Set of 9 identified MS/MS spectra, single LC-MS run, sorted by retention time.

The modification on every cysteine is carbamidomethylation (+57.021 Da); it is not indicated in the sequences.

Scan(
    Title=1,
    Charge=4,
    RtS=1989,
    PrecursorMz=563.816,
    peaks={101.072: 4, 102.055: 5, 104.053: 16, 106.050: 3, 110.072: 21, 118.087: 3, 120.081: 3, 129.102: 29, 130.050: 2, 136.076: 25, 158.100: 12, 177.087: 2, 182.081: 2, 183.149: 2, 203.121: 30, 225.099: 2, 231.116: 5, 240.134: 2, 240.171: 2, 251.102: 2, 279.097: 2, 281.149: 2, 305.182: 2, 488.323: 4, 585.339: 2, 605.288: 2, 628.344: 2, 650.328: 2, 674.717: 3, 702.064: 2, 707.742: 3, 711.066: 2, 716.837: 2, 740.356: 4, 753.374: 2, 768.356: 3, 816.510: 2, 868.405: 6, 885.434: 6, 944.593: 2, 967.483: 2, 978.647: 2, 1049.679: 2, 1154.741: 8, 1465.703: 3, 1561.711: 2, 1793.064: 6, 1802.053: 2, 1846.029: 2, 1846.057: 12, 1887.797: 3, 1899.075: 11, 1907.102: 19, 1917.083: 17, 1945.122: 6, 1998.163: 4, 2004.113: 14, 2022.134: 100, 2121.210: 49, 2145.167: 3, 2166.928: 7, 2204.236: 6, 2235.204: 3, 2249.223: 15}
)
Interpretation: MVDNWRPAQPLKNRKIKAS, 99%
Modified residues: none
Annotated peaks: 101.07 [Imm-Q]; 104.05 [Imm-M]; 106.05 [y1]; 177.09 [y2]; 203.12 [a2]; 231.12 [b2]; 305.18 [y3]; 674.72 [y17+++]; 707.74 [y18+++]; 816.51 [y7]; 944.59 [y8]; 1154.74 [y10]; 1793.06 [y15]; 1907.10 [y16]; 2004.11 [y17-H2O]; 2022.13 [y17]; 2121.21 [y18]

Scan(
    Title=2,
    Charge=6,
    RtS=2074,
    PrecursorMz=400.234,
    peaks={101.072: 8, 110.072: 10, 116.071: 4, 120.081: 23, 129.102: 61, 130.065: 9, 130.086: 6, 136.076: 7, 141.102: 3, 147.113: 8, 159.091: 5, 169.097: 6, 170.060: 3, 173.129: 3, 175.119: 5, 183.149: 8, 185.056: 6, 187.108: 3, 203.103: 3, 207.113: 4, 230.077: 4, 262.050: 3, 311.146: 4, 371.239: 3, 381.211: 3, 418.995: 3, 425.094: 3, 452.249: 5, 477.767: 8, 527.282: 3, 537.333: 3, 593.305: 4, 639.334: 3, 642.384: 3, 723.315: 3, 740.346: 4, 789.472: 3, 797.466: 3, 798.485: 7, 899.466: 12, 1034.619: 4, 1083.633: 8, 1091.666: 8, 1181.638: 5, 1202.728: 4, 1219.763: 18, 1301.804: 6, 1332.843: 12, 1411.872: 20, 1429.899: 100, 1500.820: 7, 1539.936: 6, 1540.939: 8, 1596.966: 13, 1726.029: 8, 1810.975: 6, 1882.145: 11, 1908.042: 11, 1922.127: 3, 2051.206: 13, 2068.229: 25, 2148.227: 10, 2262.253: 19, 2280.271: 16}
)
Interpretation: VDNWRPAQPLKNRKIKASFK, 99%
Modified residues: none
Annotated peaks: 101.07 [Imm-Q]; 120.08 [Imm-F]; 129.10 [y1-H2O]; 130.09 [y1-NH3]; 141.10 [int. PA-CO]; 147.11 [y1]; 159.09 [Imm-W]; 169.10 [int. PA]; 187.11 [a2]; 230.08 [int. DN]; 381.21 [y3]; 452.25 [y4]; 537.33 [y9-H2O++]; 1034.62 [y17++]; 1091.67 [y9]; 1202.73 [y10-NH3]; 1219.76 [y10]; 1332.84 [y11]; 1429.90 [y12]; 1539.94 [y13-H2O]; 1540.94 [y13-NH3]; 1882.15 [y16]; 2051.21 [y17-NH3]; 2068.23 [y17]; 2280.27 [y19-NH3]

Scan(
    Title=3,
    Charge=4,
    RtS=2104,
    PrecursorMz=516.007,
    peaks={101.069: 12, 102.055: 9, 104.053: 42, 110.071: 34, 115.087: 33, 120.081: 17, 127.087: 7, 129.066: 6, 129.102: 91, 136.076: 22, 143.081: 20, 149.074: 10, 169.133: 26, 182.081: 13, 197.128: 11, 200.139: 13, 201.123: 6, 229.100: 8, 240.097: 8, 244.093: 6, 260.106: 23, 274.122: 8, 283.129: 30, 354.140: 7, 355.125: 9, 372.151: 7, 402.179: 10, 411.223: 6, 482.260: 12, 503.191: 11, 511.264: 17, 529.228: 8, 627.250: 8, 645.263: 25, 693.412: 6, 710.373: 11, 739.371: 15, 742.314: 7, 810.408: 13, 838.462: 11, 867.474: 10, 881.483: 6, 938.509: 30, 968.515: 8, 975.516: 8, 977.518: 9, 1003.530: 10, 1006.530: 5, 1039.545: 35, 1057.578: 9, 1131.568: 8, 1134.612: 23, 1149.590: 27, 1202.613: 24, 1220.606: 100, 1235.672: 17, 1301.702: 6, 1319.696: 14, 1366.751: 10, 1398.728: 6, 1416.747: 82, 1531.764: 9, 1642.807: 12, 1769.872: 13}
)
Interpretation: AAMQQDPVASSHKIDAKTY, 99%
Modified residues: none
Annotated peaks: 104.05 [Imm-M]; 110.07 [Imm-H]; 115.09 [a2]; 136.08 [Imm-Y]; 143.08 [b2]; 169.13 [int. PV-CO]; 182.08 [y1]; 197.13 [int. PV]; 200.14 [int. AK]; 244.09 [int. QD]; 260.11 [int. MQ]; 274.12 [b3]; 283.13 [y2]; 372.15 [int. QQD]; 402.18 [b4]; 411.22 [y3]; 482.26 [y4]; 503.19 [int. MQQD]; 511.26 [y14+++]; 627.25 [b6-H2O]; 645.26 [b6]; 710.37 [y6]; 742.31 [b7]; 838.46 [y7]; 975.52 [y8]; 1131.57 [y10-H2O]; 1149.59 [y10]; 1202.61 [y11-H2O]; 1319.70 [y12]; 1398.73 [y13-H2O]; 1416.75 [y13]; 1531.76 [y14]; 1642.81 [y15-NH3]; 1769.87 [y16-H2O]

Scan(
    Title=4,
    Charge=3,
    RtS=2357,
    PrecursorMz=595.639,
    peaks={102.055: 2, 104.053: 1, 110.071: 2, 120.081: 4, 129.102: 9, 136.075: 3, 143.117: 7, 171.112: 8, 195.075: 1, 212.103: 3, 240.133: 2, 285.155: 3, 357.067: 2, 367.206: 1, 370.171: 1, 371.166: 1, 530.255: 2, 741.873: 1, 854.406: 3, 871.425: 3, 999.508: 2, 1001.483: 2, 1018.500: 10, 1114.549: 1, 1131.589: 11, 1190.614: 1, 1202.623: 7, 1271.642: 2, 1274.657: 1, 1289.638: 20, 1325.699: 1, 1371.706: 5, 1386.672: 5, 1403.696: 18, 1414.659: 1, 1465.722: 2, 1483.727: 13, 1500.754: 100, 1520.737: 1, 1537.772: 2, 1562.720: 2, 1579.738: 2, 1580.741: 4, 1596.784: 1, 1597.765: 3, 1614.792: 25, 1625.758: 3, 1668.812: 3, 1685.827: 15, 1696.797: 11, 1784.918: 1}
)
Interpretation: VANPNSAIFGGARPREE, 99%
Modified residues: none
Annotated peaks: 102.06 [Imm-E]; 120.08 [Imm-F]; 143.12 [a2]; 171.11 [b2]; 212.10 [int. NP]; 285.16 [b3]; 370.17 [int. PNSA]; 530.26 [y4]; 741.87 [y14-H2O++]; 854.41 [y8-NH3]; 871.43 [y8]; 1001.48 [y9-NH3]; 1018.50 [y9]; 1114.55 [y10-NH3]; 1131.59 [y10]; 1202.62 [y11]; 1271.64 [y12-H2O]; 1386.67 [y13-NH3]; 1403.70 [y13]; 1483.73 [y14-NH3]; 1500.75 [y14]; 1596.78 [y15-H2O]; 1597.77 [y15-NH3]; 1614.79 [y15]; 1668.81 [y16-NH3]; 1685.83 [y16]

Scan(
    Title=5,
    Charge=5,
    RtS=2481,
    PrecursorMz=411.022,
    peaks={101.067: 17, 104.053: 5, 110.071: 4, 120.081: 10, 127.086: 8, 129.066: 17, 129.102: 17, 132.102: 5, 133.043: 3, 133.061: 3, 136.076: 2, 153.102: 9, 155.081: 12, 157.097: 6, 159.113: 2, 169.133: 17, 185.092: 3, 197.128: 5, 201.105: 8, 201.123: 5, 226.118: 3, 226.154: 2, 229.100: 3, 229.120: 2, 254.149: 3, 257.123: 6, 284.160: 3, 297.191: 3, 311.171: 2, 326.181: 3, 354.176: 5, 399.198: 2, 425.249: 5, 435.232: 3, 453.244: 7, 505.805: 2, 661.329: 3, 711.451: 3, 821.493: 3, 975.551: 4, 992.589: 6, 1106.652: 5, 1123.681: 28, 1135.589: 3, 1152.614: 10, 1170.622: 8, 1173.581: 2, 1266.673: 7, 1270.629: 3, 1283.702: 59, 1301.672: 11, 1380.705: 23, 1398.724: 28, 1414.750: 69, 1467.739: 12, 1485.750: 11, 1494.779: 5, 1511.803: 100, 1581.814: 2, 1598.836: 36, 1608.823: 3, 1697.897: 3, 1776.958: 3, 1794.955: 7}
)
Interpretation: GAAGPVSPMCPGRIRHFKI, 99%
Modified residues: only the fixed ones
Annotated peaks: 104.05 [Imm-M]; 110.07 [Imm-H]; 120.08 [Imm-F]; 127.09 [int. GP-CO]; 129.07 [b2]; 132.10 [y1]; 133.04 [Imm-C(cam)]; 155.08 [int. GP]; 157.10 [int. SP-CO]; 169.13 [int. PV-CO]; 185.09 [int. SP]; 197.13 [int. PV]; 201.11 [int. PM-CO]; 226.12 [int. AGP]; 229.10 [int. PM]; 254.15 [int. GPV]; 257.12 [b4]; 284.16 [int. PVS]; 326.18 [a5]; 354.18 [b5]; 425.25 [a6]; 435.23 [b6-H2O]; 453.24 [b6]; 1106.65 [y9-NH3]; 1123.68 [y9]; 1266.67 [y10-NH3]; 1283.70 [y10]; 1414.75 [y11]; 1494.78 [y12-NH3]; 1511.80 [y12]; 1581.81 [y13-NH3]; 1598.84 [y13]; 1697.90 [y14]; 1776.96 [y15-H2O]; 1794.96 [y15]

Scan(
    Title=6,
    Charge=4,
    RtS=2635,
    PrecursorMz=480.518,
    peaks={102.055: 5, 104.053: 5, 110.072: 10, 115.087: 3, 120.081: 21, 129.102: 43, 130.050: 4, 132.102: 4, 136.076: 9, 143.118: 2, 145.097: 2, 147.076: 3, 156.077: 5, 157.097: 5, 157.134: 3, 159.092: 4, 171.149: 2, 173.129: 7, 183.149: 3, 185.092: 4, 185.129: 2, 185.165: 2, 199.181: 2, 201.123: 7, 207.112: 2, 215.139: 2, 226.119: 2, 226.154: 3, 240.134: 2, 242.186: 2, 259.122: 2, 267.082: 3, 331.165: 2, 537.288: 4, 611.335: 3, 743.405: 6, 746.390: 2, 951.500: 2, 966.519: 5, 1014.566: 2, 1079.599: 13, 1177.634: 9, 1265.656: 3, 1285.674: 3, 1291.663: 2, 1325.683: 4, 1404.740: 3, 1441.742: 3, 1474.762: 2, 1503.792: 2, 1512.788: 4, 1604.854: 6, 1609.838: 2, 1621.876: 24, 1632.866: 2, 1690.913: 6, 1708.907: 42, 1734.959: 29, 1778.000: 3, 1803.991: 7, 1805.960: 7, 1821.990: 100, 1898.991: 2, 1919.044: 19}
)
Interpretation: PSLTVRADITGRYSNRL, 90%
Modified residues: none
Annotated peaks: 132.10 [y1]; 136.08 [Imm-Y]; 157.10 [a2]; 173.13 [int. SL-CO]; 185.09 [b2]; 201.12 [int. SL]; 215.14 [int. LT]; 966.52 [y8]; 1079.60 [y9]; 1265.66 [y11]; 1404.74 [y12-NH3]; 1503.79 [y13-NH3]; 1604.85 [y14-NH3]; 1621.88 [y14]; 1734.96 [y15]; 1803.99 [y16-H2O]; 1821.99 [y16]; 1919.04 [p]

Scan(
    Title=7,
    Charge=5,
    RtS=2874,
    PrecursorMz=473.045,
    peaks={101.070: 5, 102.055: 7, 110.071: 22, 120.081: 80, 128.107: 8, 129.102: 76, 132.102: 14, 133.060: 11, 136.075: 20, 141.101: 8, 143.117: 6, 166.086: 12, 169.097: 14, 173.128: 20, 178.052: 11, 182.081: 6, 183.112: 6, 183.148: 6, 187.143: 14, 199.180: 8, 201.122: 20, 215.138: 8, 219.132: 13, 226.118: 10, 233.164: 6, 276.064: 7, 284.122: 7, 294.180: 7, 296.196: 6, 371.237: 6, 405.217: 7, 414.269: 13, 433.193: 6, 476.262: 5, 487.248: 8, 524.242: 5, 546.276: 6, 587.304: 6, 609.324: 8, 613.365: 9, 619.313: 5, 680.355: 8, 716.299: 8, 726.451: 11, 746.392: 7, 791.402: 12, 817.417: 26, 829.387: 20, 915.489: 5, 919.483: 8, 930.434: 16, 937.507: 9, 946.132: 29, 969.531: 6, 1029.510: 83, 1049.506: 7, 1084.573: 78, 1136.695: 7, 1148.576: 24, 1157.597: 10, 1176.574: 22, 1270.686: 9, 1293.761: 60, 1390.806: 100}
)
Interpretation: VTLASHHPADFTPAVHASLDKF, 90%
Modified residues: none
Annotated peaks: 110.07 [Imm-H]; 120.08 [Imm-F]; 166.09 [y1]; 173.13 [a2]; 183.11 [b2-H2O]; 201.12 [b2]; 284.12 [int. PAD]; 294.18 [y2]; 296.20 [b3-H2O]; 433.19 [int. ASHH]; 476.26 [int. PAVHA]; 680.36 [y6]; 746.39 [b7]; 817.42 [y7]; 1029.51 [b10]; 1084.57 [y10]; 1148.58 [a11]; 1176.57 [b11]

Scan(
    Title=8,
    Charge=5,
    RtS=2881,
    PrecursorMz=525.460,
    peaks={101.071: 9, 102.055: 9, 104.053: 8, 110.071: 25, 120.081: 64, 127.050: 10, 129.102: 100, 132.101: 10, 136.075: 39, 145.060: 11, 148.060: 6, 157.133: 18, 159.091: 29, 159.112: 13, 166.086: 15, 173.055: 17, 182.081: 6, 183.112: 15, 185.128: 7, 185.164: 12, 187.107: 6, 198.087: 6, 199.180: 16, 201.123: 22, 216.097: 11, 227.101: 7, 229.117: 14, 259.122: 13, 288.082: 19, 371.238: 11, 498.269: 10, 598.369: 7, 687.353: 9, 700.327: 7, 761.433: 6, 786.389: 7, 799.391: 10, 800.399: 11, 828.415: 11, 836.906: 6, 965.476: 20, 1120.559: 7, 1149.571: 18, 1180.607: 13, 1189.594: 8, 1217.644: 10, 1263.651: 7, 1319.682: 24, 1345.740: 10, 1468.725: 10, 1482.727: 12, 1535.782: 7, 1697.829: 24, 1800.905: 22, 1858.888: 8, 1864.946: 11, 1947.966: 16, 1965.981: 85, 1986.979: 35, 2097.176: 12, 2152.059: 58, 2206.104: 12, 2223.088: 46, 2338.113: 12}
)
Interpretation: LDGDAWTNRWVESKHKSDFGKF, 99%
Modified residues: none
Annotated peaks: 102.06 [Imm-E]; 110.07 [Imm-H]; 120.08 [Imm-F]; 145.06 [int. DG-CO]; 159.09 [Imm-W]; 166.09 [y1]; 173.06 [int. DG]; 198.09 [int. TN-H2O]; 201.12 [a2]; 216.10 [int. TN]; 229.12 [b2]; 288.08 [int. DGD]; 498.27 [y4]; 700.33 [y6]; 828.42 [y7]; 965.48 [y8]; 1180.61 [y10]; 1864.95 [y15]; 1947.97 [y16-H2O]; 1965.98 [y16]; 2152.06 [y17]; 2223.09 [y18]; 2338.11 [y19]

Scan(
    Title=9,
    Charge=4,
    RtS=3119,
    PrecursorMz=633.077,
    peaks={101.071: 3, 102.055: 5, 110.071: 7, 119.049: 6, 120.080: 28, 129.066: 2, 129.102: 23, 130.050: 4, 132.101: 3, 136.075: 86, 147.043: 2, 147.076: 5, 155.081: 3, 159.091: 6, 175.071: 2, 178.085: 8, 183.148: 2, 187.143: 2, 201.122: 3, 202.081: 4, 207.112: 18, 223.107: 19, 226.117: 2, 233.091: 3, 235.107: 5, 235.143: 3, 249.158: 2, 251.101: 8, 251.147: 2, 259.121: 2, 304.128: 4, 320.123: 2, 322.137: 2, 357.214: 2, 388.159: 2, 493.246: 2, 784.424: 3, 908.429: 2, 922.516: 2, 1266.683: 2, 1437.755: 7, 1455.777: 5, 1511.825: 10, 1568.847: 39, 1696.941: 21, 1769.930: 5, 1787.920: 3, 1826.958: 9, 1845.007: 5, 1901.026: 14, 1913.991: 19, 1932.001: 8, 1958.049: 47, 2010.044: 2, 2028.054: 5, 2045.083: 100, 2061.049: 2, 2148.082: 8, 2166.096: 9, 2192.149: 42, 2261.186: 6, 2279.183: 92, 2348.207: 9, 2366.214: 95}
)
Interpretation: YSSFSGGFKGPQPRSLRVPAYDL, 99%
Modified residues: none
Annotated peaks: 101.07 [Imm-Q]; 120.08 [Imm-F]; 132.10 [y1]; 136.08 [Imm-Y]; 147.08 [int. SS-CO]; 155.08 [int. GP]; 175.07 [int. SS]; 201.12 [int. SL]; 202.08 [int. SGG]; 207.11 [int. SF-CO]; 223.11 [a2]; 226.12 [int. PQ]; 233.09 [b2-H2O]; 235.11 [int. SF]; 251.10 [b2]; 304.13 [int. SSF-H2O]; 320.12 [b3-H2O]; 322.14 [int. SSF]; 922.52 [y16++]; 1511.83 [y13]; 1568.85 [y14]; 1696.94 [y15]; 1901.03 [y17]; 1958.05 [y18]; 2028.05 [y19-NH3]; 2045.08 [y19]; 2192.15 [y20]; 2261.19 [y21-H2O]; 2279.18 [y21]; 2348.21 [y22-H2O]; 2366.21 [y22]

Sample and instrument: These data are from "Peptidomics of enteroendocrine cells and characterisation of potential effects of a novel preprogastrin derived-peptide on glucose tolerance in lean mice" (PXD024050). The sample comes from Mus musculus. Was there a digestion step? No, the peptides were measured without protease treatment. The mass spectrometer was Q Exactive.